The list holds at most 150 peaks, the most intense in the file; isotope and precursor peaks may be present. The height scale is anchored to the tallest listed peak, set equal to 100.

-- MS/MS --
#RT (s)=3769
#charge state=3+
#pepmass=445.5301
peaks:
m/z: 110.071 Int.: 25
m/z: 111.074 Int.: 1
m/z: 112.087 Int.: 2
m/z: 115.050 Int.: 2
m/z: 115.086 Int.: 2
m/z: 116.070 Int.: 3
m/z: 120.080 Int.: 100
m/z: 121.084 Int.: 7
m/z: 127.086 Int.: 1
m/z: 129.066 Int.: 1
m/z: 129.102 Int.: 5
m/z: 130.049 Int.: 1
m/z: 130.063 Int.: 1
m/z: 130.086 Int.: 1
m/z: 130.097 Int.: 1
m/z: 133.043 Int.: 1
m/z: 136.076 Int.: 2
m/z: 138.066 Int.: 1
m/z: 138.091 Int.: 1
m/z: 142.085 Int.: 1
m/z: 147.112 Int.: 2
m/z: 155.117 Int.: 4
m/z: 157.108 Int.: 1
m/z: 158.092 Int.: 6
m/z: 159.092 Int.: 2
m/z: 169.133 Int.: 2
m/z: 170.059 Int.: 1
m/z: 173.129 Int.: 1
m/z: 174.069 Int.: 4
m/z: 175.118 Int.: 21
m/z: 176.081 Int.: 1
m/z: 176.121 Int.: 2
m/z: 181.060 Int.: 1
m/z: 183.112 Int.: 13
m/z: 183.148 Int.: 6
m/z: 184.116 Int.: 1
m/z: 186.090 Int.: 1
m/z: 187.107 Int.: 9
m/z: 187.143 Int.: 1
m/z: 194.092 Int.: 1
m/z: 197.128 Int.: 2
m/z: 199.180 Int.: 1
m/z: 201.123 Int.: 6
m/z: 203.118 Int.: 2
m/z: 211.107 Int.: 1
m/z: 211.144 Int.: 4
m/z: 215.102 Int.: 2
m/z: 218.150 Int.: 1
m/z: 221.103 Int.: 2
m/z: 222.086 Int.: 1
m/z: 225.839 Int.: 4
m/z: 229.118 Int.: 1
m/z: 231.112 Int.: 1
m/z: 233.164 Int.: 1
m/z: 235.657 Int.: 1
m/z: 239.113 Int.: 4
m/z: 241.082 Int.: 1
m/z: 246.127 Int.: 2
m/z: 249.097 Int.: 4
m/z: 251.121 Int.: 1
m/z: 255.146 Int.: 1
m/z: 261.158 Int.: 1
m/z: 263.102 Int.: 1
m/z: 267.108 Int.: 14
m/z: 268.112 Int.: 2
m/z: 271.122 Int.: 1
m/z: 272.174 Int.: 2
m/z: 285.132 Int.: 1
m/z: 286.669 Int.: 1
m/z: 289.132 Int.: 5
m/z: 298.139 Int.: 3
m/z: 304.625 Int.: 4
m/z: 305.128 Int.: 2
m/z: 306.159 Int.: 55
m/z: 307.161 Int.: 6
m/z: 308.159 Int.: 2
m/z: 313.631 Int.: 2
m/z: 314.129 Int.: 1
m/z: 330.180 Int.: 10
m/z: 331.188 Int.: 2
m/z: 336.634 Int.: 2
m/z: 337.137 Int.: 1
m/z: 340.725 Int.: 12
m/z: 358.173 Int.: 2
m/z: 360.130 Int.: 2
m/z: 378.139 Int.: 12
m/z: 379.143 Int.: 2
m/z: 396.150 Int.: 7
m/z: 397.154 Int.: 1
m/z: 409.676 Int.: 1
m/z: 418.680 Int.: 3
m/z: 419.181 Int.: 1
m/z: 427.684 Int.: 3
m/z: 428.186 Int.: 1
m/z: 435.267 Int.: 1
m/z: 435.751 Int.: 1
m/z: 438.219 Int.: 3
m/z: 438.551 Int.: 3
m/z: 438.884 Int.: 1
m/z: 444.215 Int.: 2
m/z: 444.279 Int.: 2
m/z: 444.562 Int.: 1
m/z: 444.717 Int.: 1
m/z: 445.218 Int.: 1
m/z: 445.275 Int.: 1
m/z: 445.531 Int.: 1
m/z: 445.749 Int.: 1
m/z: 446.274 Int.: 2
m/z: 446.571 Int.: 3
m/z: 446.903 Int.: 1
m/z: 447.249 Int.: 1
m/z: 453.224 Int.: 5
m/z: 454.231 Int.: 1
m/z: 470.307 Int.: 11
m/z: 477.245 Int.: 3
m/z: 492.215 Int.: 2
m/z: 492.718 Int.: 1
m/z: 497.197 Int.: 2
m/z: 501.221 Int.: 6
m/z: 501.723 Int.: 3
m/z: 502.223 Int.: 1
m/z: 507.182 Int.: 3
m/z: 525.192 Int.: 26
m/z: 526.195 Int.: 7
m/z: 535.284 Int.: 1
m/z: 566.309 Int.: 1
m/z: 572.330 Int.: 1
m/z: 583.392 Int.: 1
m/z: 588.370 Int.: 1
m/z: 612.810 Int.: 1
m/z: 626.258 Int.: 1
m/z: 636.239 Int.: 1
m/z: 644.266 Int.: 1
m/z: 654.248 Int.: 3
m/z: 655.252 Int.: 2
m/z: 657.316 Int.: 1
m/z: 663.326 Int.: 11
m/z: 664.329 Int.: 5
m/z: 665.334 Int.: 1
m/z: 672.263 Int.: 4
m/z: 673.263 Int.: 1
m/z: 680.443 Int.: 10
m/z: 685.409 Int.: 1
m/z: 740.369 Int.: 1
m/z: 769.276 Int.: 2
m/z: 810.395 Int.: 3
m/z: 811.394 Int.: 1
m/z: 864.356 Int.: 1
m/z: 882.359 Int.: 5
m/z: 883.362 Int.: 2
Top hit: HEEEFD(-h2o)LFMR
Estimated probability: 90%
Not ruled out: none
PTMs: dehydration on D6 | Chemical formula: C60H83N15O18S | Calculated mass: 1333.5761 Da | Precursor error: -5.7 ppm | Matched intensity: 64% | Precursor neutral mass: 1333.568 Da
Labelled peaks: imm F 120.080 | y2 306.159 | b4 525.192 | imm H 110.071 | y1 175.118 | b2 267.108 | internal D(-h2o)L-CO 183.112 | b3-H2O 378.139 | y5 663.326 | b3 396.150 | imm F+i 121.084 | b4+i 526.195 | y2+i 307.161 | y1-NH3 158.092 | y3 453.224 | y5+i 664.329 | y2-NH3 289.132 | b7 882.359 | a2 239.113 | b2-H2O 249.097 | b5 672.263 | b5-H2O 654.248 | b4-H2O 507.182 | y6 810.395 | b7+i 883.362 | a4 497.197 | imm R-NH3 112.087 | b2+i 268.112 | b6 769.276 | b5²⁺ 336.634 | b3-H2O+i 379.143 | internal FD(-h2o)L 358.173 | b5-H2O+i 655.252 | y1+i 176.121 | imm H+i 111.074 | b7-H2O 864.356 | y1-H2O 157.108 | internal D(-h2o)L-CO+i 184.116 | b5+i 673.263 | y4 566.309 | b4²⁺ 263.102 | b3+i 397.154 | y3+i 454.231 | prec³⁺ 445.531 | y6+i 811.394 | y5+2i 665.334 | a5 644.266 | internal LF 261.158 | internal D(-h2o)L 211.107 | b5²⁺+i 337.137 | internal LF-CO 233.164

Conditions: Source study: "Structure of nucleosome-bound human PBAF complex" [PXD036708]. Species sampled: Homo sapiens. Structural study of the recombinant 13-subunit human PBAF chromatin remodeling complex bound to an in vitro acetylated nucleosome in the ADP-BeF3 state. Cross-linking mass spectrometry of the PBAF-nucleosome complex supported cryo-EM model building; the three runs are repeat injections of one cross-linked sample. Recorded for this sample: strain: Expi293F; material: purified recombinant PBAF complex bound to acetylated nucleosome; treatment: DSS cross-linking with ADP-BeF3. Proteins were digested with trypsin. Instrument used: Q Exactive. Fragmentation used: HCD.